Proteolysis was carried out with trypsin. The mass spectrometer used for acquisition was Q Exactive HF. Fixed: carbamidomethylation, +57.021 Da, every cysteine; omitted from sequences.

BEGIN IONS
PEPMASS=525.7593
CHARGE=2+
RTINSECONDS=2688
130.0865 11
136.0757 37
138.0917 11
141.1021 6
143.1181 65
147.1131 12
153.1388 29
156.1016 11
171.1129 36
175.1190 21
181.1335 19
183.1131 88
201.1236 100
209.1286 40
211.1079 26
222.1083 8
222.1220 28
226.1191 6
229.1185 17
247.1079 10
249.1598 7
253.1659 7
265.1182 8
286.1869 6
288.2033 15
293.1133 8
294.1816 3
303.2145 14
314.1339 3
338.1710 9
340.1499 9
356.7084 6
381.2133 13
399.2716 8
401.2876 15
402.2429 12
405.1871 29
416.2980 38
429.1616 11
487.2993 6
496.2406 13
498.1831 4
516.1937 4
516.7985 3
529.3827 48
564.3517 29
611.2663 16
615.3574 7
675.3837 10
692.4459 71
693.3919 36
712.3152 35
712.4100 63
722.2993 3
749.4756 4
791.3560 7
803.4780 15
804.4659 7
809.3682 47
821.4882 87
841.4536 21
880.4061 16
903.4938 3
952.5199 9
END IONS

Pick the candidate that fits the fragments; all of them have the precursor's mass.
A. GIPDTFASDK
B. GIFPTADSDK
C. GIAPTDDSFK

Option C: GIAPTDDSFK.

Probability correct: 99%
Interpreted peaks:
130.0865 y1-NH3
143.1181 a2
147.1131 y1
171.1129 b2
294.1816 y2
314.1339 PTD internal
381.2133 y3
405.1871 y7++
429.1616 PTDD internal
496.2406 y4
516.1937 PTDDS internal
611.2663 y5
712.3152 y6
791.3560 y7-H2O
809.3682 y7
880.4061 y8